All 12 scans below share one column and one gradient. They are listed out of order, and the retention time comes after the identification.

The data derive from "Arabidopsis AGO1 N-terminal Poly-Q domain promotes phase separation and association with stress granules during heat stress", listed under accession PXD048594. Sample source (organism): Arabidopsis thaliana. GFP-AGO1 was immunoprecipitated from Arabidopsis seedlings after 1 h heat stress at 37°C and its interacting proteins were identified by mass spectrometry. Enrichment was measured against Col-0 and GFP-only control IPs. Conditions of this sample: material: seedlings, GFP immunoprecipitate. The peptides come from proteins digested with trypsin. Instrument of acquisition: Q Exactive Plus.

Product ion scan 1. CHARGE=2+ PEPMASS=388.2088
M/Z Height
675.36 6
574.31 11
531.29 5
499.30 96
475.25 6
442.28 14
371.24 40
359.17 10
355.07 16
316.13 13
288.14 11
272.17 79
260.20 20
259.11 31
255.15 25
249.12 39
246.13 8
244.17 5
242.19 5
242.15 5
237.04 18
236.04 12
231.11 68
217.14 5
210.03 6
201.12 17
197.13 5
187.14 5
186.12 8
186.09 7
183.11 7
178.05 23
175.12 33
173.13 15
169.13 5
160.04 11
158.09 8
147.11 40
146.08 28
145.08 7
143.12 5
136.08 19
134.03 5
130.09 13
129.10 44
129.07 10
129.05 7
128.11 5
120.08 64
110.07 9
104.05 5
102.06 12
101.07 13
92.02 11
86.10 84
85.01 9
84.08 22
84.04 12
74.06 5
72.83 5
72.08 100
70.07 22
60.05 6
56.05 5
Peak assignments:
m/z 175.12: y1
m/z 272.17: y2
m/z 371.24: y3
m/z 442.28: y4
m/z 499.30: y5
m/z 158.09: y1-NH3
m/z 255.15: y2-NH3
m/z 259.11: b2-H2O
m/z 316.13: b3-H2O
m/z 102.06: a1
m/z 249.12: a2
m/z 101.07: int(GA-CO)
m/z 129.07: int(GA)
m/z 169.13: int(VP-CO)
m/z 197.13: int(VP)
m/z 70.07: P immonium
m/z 72.08: V immonium
m/z 84.04: E-H2O immonium
m/z 120.08: F immonium
Shortlist:
* EFGAVPR (99%)
tR = 54.7 min

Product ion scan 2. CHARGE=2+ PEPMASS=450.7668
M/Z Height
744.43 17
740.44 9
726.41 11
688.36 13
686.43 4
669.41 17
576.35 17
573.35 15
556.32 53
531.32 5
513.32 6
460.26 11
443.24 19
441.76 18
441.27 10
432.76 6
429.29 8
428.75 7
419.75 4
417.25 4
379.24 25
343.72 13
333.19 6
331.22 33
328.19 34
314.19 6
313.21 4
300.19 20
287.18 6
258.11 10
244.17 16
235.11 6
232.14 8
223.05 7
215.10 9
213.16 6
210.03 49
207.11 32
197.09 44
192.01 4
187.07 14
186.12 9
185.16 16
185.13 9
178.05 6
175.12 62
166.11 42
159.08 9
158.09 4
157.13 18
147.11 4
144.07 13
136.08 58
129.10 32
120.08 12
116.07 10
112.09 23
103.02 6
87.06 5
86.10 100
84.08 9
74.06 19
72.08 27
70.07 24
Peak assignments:
m/z 175.12: y1
m/z 331.22: y2
m/z 460.26: y3
m/z 573.35: y4
m/z 287.18: y4++
m/z 686.43: y5
m/z 343.72: y5++
m/z 379.24: y6++
m/z 144.07: b1
m/z 215.10: b2
m/z 328.19: b3
m/z 441.27: b4
m/z 726.41: b6
m/z 158.09: y1-NH3
m/z 313.21: y2-H2O
m/z 314.19: y2-NH3
m/z 443.24: y3-NH3
m/z 556.32: y4-NH3
m/z 669.41: y5-NH3
m/z 740.44: y6-NH3
m/z 197.09: b2-H2O
m/z 116.07: a1
m/z 300.19: a3
m/z 441.76: prec-H2O++
m/z 157.13: int(AI-CO)
m/z 185.13: int(AI)
m/z 74.06: T immonium
m/z 86.10: L/I immonium
m/z 112.09: R-NH3 immonium
Shortlist:
* [+42.0106]-TAILERR (99%)
tR = 73.2 min

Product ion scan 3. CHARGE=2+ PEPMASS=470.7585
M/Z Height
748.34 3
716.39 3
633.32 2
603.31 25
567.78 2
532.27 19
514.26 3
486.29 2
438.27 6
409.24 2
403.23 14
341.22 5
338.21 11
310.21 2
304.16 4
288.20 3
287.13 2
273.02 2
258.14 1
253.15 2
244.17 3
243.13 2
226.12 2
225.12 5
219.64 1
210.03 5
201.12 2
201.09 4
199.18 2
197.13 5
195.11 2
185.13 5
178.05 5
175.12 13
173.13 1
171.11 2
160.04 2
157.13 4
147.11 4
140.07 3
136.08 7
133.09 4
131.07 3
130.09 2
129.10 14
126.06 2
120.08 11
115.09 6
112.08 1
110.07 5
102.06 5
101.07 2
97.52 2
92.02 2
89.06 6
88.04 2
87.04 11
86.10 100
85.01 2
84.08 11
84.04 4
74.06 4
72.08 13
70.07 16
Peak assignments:
m/z 175.12: y1
m/z 304.16: y2
m/z 403.23: y3
m/z 532.27: y4
m/z 603.31: y5
m/z 716.39: y6
m/z 225.12: b2
m/z 338.21: b3
m/z 409.24: b4
m/z 287.13: y2-NH3
m/z 514.26: y4-H2O
m/z 84.04: a1
m/z 197.13: a2
m/z 310.21: a3
m/z 157.13: int(LA-CO)
m/z 185.13: int(LA)
m/z 201.09: int(AE)
m/z 72.08: V immonium
m/z 86.10: L/I immonium
m/z 101.07: Q immonium
m/z 102.06: E immonium
Shortlist:
* [-17.0265]-QLLAEVER (99%)
tR = 109.0 min

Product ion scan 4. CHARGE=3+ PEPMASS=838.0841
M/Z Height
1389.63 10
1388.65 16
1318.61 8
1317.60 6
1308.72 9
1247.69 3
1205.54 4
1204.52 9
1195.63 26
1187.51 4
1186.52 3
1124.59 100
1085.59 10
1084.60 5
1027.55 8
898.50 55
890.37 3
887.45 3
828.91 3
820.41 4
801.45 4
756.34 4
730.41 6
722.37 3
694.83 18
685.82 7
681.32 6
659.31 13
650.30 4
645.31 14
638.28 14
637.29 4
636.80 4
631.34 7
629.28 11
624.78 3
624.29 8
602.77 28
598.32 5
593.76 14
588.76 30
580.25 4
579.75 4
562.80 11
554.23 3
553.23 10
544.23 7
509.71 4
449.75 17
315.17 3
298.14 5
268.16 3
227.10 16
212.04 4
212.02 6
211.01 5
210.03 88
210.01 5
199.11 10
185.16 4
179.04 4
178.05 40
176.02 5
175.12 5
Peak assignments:
m/z 175.12: y1
m/z 631.34: y5
m/z 730.41: y6
m/z 801.45: y7
m/z 898.50: y8
m/z 449.75: y8++
m/z 1027.55: y9
m/z 1124.59: y10
m/z 562.80: y10++
m/z 1195.63: y11
m/z 598.32: y11++
m/z 1308.72: y12
m/z 637.29: b5
m/z 509.71: b8++
m/z 553.23: b9++
m/z 1204.52: b10
m/z 602.77: b10++
m/z 1317.60: b11
m/z 659.31: b11++
m/z 1388.65: b12
m/z 694.83: b12++
m/z 756.34: b6-H2O
m/z 544.23: b9-H2O++
m/z 1186.52: b10-H2O
m/z 593.76: b10-H2O++
m/z 650.30: b11-H2O++
m/z 685.82: b12-H2O++
m/z 199.11: int(PE-CO)
m/z 227.10: int(PE)
m/z 268.16: int(PAV)
m/z 298.14: int(APE)
m/z 1318.61: b11 iso1
Shortlist:
* [+42.0106]-AEEHKHDESVIAPEPAVEVVER (99%)
tR = 107.2 min

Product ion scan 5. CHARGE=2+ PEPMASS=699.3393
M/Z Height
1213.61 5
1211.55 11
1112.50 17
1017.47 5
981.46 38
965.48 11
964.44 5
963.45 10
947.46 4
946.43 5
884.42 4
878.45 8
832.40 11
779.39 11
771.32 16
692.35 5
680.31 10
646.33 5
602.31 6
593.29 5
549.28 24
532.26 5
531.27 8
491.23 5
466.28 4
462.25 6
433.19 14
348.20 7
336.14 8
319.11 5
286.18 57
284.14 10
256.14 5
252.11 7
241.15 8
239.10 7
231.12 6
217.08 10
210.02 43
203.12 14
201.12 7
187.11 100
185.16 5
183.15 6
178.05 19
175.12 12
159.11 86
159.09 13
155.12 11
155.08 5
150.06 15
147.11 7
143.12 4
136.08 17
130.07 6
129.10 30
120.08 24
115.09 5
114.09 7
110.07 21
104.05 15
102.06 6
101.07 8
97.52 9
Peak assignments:
m/z 150.06: y1
m/z 336.14: y2
m/z 433.19: y3
m/z 771.32: y6
m/z 884.42: y7
m/z 981.46: y8
m/z 491.23: y8++
m/z 1112.50: y9
m/z 187.11: b2
m/z 286.18: b3
m/z 878.45: b8
m/z 965.48: b9
m/z 963.45: y8-H2O
m/z 964.44: y8-NH3
m/z 159.11: a2
m/z 203.12: int(VM-CO)
m/z 231.12: int(VM)
m/z 252.11: int(HN)
m/z 256.14: int(PW-CO)
m/z 284.14: int(PW)
m/z 348.20: int(PLH)
m/z 462.25: int(PLHN)
m/z 549.28: int(PLHNS)
m/z 646.33: int(PLHNSP)
m/z 104.05: M immonium
m/z 110.07: H immonium
m/z 159.09: W immonium
Shortlist:
* SVVMPLHNSPWM (99%)
tR = 120.2 min

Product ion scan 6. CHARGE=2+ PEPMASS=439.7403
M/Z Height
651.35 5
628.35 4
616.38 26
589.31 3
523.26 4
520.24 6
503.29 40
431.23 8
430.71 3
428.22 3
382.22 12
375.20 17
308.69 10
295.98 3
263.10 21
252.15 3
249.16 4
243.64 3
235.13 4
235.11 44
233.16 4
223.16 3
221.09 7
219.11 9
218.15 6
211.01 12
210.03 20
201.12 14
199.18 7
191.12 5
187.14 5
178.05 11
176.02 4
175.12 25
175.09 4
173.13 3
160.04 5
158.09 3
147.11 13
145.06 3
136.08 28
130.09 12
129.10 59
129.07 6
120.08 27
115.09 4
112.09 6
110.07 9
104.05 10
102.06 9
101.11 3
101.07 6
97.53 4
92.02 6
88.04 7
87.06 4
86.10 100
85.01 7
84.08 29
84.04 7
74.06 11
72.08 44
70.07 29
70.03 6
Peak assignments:
m/z 175.12: y1
m/z 375.20: y3
m/z 503.29: y4
m/z 252.15: y4++
m/z 616.38: y5
m/z 308.69: y5++
m/z 382.22: y6++
m/z 263.10: b2
m/z 158.09: y1-NH3
m/z 243.64: b4-H2O++
m/z 88.04: a1
m/z 235.11: a2
m/z 431.23: prec-NH3++
m/z 84.04: E-H2O immonium
m/z 84.08: K-NH3 immonium
m/z 86.10: L/I immonium
m/z 101.11: K immonium
m/z 102.06: E immonium
m/z 112.09: R-NH3 immonium
m/z 120.08: F immonium
Shortlist:
* DFLKAER (98%)
tR = 55.5 min

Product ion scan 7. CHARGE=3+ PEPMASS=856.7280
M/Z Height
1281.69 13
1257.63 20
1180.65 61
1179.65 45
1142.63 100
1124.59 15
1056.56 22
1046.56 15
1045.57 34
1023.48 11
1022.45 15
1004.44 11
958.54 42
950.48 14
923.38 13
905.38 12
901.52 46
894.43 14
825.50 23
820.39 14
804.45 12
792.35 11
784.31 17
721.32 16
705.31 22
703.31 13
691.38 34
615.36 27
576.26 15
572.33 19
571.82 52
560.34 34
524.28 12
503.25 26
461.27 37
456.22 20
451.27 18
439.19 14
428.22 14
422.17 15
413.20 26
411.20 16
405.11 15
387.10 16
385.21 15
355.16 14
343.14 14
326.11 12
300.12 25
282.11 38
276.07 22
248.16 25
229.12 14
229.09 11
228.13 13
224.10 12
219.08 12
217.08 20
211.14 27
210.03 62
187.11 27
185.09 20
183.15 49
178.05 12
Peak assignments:
m/z 248.16: y2
m/z 461.27: y4
m/z 560.34: y5
m/z 691.38: y6
m/z 901.52: y8
m/z 451.27: y8++
m/z 958.54: y9
m/z 1045.57: y10
m/z 1142.63: y11
m/z 571.82: y11++
m/z 1257.63: y12
m/z 300.12: b3
m/z 413.20: b4
m/z 576.26: b5
m/z 705.31: b6
m/z 792.35: b7
m/z 923.38: b8
m/z 1022.45: b9
m/z 282.11: b3-H2O
m/z 905.38: b8-H2O
m/z 1004.44: b9-H2O
m/z 385.21: a4
m/z 183.15: int(PI-CO)
m/z 185.09: int(SP)
m/z 211.14: int(PI)
m/z 217.08: int(ES)
m/z 219.08: int(SM)
m/z 229.12: int(VE)
m/z 276.07: int(C[+57.0215]D)
m/z 387.10: int(EC[+57.0215]D-H2O)
m/z 405.11: int(EC[+57.0215]D)
m/z 503.25: int(PIYE)
m/z 721.32: int(PIYESM)
Shortlist:
* DSPIYESMVEC[+57.0215]DPSGPLMVNVTK (99%)
tR = 133.2 min

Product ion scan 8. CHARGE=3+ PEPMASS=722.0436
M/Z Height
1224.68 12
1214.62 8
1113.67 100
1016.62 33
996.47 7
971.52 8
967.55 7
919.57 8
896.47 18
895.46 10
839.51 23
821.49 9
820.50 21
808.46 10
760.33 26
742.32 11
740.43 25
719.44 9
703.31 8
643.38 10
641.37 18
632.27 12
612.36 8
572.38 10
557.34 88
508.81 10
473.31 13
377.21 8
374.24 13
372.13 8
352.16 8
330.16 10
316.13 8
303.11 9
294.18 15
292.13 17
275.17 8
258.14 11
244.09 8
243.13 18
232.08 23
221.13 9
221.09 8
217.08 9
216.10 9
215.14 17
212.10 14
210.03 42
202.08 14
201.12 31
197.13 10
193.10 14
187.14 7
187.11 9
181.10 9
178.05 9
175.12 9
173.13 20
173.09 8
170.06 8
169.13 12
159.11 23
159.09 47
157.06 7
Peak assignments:
m/z 275.17: y2
m/z 374.24: y3
m/z 473.31: y4
m/z 572.38: y5
m/z 719.44: y6
m/z 820.50: y7
m/z 919.57: y8
m/z 1016.62: y9
m/z 508.81: y9++
m/z 1113.67: y10
m/z 557.34: y10++
m/z 232.08: b2
m/z 303.11: b3
m/z 632.27: b6
m/z 703.31: b7
m/z 760.33: b8
m/z 258.14: y2-NH3
m/z 1224.68: y11-NH3
m/z 612.36: y11-H2O++
m/z 372.13: b4-H2O
m/z 742.32: b8-H2O
m/z 169.13: int(PV-CO)
m/z 173.13: int(SL-CO)
m/z 193.10: int(GY-CO)
m/z 197.13: int(PV)
m/z 201.12: int(SL)
m/z 215.14: int(LE-CO)
m/z 221.09: int(GY)
m/z 243.13: int(LE)
m/z 292.13: int(YQ)
m/z 294.18: int(PPV)
m/z 330.16: int(SLE)
m/z 641.37: int(PPVTFV)
m/z 643.38: int(PVTFVV)
Shortlist:
* AC[+57.0215]ASLEAGYQPPVTFVVVQK (99%)
tR = 131.9 min

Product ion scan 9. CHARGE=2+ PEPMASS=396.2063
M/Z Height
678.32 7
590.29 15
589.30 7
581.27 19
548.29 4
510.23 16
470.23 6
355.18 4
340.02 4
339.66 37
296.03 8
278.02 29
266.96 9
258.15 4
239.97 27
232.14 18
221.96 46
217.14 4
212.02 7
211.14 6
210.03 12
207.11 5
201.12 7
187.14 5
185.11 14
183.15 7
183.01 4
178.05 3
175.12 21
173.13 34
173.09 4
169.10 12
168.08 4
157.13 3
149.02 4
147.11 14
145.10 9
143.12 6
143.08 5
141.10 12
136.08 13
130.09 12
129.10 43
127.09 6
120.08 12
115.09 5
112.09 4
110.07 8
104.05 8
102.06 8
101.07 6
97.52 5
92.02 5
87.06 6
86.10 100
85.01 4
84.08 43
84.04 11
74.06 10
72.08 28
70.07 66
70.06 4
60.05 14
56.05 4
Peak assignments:
m/z 175.12: y1
m/z 232.14: y2
m/z 510.23: y4
m/z 581.27: y5
m/z 678.32: y6
m/z 339.66: y6++
m/z 211.14: b2
m/z 183.15: a2
m/z 70.07: P immonium
m/z 86.10: L/I immonium
m/z 112.09: R-NH3 immonium
m/z 136.08: Y immonium
Shortlist:
* LPAYDGR (95%)
tR = 45.9 min

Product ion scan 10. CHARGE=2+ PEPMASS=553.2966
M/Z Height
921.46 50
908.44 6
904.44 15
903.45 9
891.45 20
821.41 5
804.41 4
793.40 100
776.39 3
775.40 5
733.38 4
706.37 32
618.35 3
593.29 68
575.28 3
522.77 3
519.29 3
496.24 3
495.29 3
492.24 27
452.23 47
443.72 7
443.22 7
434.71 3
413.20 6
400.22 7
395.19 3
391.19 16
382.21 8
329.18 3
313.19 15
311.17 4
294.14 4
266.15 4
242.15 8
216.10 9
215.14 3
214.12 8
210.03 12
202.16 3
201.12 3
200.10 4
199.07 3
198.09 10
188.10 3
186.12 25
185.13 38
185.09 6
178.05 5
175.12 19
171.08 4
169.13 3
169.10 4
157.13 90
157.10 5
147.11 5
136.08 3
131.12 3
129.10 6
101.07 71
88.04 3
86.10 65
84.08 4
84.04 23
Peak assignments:
m/z 175.12: y1
m/z 391.19: y3
m/z 492.24: y4
m/z 593.29: y5
m/z 706.37: y6
m/z 793.40: y7
m/z 921.46: y8
m/z 185.13: b2
m/z 313.19: b3
m/z 400.22: b4
m/z 575.28: y5-H2O
m/z 775.40: y7-H2O
m/z 903.45: y8-H2O
m/z 904.44: y8-NH3
m/z 452.23: y8-H2O++
m/z 382.21: b4-H2O
m/z 157.13: a2
m/z 188.10: int(QS-CO)
m/z 198.09: int(QS-H2O)
m/z 201.12: int(SL)
m/z 215.14: int(LT)
m/z 216.10: int(QS)
m/z 242.15: int(LQ)
m/z 311.17: int(LQS-H2O)
m/z 329.18: int(LQS)
m/z 84.04: E-H2O immonium
m/z 86.10: L/I immonium
m/z 101.07: Q immonium
Shortlist:
* ALQSLTTSER (99%)
tR = 53.4 min

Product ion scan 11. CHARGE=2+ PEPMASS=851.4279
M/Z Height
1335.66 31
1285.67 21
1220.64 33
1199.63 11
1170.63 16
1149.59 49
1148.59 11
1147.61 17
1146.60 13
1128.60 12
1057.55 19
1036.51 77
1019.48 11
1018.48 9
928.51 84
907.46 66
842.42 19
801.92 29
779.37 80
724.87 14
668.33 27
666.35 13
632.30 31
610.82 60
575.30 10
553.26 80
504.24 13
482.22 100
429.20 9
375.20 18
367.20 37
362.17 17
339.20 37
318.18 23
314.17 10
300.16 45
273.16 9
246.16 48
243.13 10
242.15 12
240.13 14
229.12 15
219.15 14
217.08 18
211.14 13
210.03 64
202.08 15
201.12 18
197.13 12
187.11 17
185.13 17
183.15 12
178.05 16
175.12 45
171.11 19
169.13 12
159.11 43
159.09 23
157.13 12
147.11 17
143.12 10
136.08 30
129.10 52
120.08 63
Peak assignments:
m/z 175.12: y1
m/z 246.16: y2
m/z 375.20: y3
m/z 504.24: y4
m/z 632.30: y5
m/z 779.37: y6
m/z 907.46: y7
m/z 1036.51: y8
m/z 1149.59: y9
m/z 575.30: y9++
m/z 1220.64: y10
m/z 610.82: y10++
m/z 1335.66: y11
m/z 668.33: y11++
m/z 724.87: y12++
m/z 367.20: b4
m/z 482.22: b5
m/z 553.26: b6
m/z 666.35: b7
m/z 1019.48: y8-NH3
m/z 339.20: a4
m/z 842.42: prec-H2O++
m/z 157.13: int(AL-CO)
m/z 185.13: int(AL)
m/z 201.12: int(LD-CO)
m/z 229.12: int(LD)
m/z 243.13: int(LE)
m/z 300.16: int(ALD)
m/z 314.17: int(ALE)
m/z 429.20: int(DALE)
m/z 120.08: F immonium
Shortlist:
* [-17.0265]-QAALDALEKFQEEAR (99%)
Likely interfering peptide: AVFVDLEPTVIDEVR, charge 2, m/z 851.46; its peaks: b2 171.11, b3 318.18, y8 928.51, y9 1057.55, y10 1170.63, y11 1285.67
tR = 133.0 min

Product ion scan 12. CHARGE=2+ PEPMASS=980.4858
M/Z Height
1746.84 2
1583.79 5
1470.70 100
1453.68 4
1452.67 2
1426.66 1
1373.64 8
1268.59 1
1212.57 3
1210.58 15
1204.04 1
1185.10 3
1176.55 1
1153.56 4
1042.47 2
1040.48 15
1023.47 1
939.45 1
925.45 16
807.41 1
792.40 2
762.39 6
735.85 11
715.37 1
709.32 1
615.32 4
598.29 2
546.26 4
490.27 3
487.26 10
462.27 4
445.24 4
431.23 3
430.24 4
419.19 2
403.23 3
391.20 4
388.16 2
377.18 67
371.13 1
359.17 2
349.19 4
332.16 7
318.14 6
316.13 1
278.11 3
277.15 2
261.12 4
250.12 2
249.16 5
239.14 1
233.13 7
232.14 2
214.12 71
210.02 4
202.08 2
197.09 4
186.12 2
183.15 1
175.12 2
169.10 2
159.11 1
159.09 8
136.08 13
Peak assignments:
m/z 175.12: y1
m/z 232.14: y2
m/z 430.24: y4
m/z 487.26: y5
m/z 615.32: y6
m/z 762.39: y7
m/z 925.45: y8
m/z 1040.48: y9
m/z 1153.56: y10
m/z 1210.58: y11
m/z 1373.64: y12
m/z 1470.70: y13
m/z 735.85: y13++
m/z 1583.79: y14
m/z 792.40: y14++
m/z 1746.84: y15
m/z 214.12: b2
m/z 377.18: b3
m/z 490.27: b4
m/z 807.41: b7
m/z 598.29: y6-NH3
m/z 1453.68: y13-NH3
m/z 197.09: b2-NH3
m/z 359.17: b3-H2O
m/z 186.12: a2
m/z 349.19: a3
m/z 462.27: a4
m/z 233.13: int(PY-CO)
m/z 249.16: int(YL-CO)
m/z 250.12: int(NY-CO)
m/z 261.12: int(PY)
m/z 277.15: int(YL)
m/z 278.11: int(NY)
m/z 318.14: int(PYG)
m/z 391.20: int(NYL)
m/z 431.23: int(LPYG)
m/z 546.26: int(PYGID)
m/z 709.32: int(PYGIDY)
m/z 136.08: Y immonium
Shortlist:
* VNYLPYGIDYFQGPTGR (99%)
tR = 132.6 min